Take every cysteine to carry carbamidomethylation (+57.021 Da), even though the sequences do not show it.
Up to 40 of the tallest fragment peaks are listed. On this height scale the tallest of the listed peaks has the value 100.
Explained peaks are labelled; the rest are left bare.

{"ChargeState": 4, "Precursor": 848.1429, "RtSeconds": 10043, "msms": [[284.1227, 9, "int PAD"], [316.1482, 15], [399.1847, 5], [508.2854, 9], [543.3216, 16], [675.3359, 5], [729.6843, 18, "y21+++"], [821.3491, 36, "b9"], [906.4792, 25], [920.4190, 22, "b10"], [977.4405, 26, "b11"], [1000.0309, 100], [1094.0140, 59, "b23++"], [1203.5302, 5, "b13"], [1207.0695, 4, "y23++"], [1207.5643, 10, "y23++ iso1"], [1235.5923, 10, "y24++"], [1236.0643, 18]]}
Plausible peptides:
1. THGAGPADNVGPEPEAAGLEMQGLGWHNTFGSGK, probability 0.60
2. another sequence or form, probability 0.40
Measured neutral mass: 3388.542 Da

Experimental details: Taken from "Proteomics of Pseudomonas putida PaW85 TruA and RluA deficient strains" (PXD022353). This one is from Pseudomonas putida KT2440. The proteins underwent trypsin digestion. Spectrometer: LTQ Orbitrap XL.